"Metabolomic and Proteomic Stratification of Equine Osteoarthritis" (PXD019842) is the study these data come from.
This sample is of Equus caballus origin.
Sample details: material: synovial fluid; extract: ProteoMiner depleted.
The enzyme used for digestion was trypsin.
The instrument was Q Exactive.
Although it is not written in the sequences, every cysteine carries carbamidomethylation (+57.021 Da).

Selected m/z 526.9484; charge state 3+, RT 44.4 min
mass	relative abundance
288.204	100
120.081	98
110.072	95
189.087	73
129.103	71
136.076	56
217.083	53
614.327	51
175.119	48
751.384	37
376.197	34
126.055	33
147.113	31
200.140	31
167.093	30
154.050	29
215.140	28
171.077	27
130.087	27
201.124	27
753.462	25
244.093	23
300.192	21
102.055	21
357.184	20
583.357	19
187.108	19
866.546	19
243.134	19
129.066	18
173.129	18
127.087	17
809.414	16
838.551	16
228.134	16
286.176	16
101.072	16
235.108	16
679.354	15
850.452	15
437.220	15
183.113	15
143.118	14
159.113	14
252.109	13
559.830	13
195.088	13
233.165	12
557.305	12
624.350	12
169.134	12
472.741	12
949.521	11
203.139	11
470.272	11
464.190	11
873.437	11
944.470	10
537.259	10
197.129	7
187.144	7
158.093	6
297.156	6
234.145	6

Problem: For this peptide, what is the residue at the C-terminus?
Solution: Arginine, symbol R.

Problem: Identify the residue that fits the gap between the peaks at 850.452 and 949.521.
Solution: The spacing of 99.069 matches valine (V), whose residue mass is 99.068.

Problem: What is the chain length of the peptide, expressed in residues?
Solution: 15 residues.

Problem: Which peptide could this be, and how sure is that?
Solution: SENLSVVVHGPGDLR
Probability correct: 99%
Lower-ranked matches: none

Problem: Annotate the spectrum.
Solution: 102.055 = immonium E, 110.072 = immonium H, 158.093 = y_1-NH3+, 175.119 = y_1+, 189.087 = a_2+, 217.083 = b_2+, 286.176 = int. SVV, 288.204 = y_2+, 300.192 = int. LSV, 376.197 = y_7++, 557.305 = y_5+, 614.327 = y_6+, 751.384 = y_7+, 850.452 = y_8+, 949.521 = y_9+

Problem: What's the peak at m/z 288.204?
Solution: The peak at m/z 288.204 is the ion y_2+, which here means the last 2 residues (LR), charge 1+.